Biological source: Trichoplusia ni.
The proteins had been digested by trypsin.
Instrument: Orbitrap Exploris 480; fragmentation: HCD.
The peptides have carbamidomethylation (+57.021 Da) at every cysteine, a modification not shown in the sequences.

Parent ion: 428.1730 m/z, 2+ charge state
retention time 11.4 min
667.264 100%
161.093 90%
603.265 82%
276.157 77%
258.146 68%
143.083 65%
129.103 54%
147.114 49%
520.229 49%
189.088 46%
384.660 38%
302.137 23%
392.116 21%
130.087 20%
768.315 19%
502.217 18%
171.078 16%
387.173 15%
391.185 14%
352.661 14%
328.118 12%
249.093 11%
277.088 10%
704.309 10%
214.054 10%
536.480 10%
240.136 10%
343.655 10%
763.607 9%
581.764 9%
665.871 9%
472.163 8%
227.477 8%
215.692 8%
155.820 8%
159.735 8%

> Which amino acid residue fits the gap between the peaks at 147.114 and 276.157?
Peak-to-peak difference 129.043; matches glutamate (E), residue mass 129.043.

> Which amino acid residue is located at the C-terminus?
Lysine, K.

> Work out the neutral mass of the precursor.
The neutral mass is 854.331 Da, from (m/z − 1.00728) × 2.

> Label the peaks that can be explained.
y1 147.114, y2 276.157, y3 391.185, y4 520.229, y5 667.264, y6 768.315, y6++ 384.660, b2 189.088, y1-H2O 129.103, y1-NH3 130.087, y2-H2O 258.146, y4-H2O 502.217, y5-CH4SO 603.265, y6-CH4SO 704.309, y6-CH4SO++ 352.661, b2-H2O 171.078, a2 161.093, int TM[+15.9949] 249.093, int M[+15.9949]E 277.088, int M[+15.9949]ED 392.116

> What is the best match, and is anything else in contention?
STM[+15.9949]EDEK
Confidence: very high, 99%
Other candidates: nothing close